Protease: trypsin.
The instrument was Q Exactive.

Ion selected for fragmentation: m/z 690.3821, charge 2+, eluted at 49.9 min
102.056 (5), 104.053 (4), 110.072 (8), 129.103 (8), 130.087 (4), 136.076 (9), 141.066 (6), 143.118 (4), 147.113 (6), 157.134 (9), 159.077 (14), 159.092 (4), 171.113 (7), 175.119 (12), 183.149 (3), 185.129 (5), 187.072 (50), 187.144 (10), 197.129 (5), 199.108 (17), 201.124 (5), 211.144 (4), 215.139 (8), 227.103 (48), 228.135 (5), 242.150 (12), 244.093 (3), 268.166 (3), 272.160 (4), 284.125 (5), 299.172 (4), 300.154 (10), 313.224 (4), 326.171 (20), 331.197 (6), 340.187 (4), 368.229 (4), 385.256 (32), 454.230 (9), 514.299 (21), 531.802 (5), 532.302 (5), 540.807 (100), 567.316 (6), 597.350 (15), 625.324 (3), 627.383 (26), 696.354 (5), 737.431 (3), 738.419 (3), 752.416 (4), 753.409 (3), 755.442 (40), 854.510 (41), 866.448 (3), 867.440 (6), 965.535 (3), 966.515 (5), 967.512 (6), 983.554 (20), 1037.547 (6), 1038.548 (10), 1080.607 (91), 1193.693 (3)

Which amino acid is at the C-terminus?
R, arginine.

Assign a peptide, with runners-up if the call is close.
{"GELPEVQLEPLR": "99%"}

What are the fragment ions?
E immonium	102.056
a_2	159.077
y_1	175.119
int LP-CO	183.149
b_2	187.072
int PE-CO	199.108
int LP	211.144
int PE	227.103
int VQ	228.135
int QL	242.150
a_3	272.160
b_3	300.154
int PEV	326.171
int ELP	340.187
y_3-NH3	368.229
y_3	385.256
int PEVQ	454.230
y_4	514.299
y_9-H2O^2+	531.802
y_9-H2O^2+ iso1	532.302
y_9^2+	540.807
int PEVQL	567.316
y_10^2+	597.350
b_6	625.324
y_5	627.383
int PEVQLE	696.354
y_6-H2O	737.431
y_6-NH3	738.419
y_6	755.442
y_7	854.510
y_8-H2O	965.535
y_8	983.554
y_9	1080.607
y_10	1193.693

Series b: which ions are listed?
b2, b3 and b6.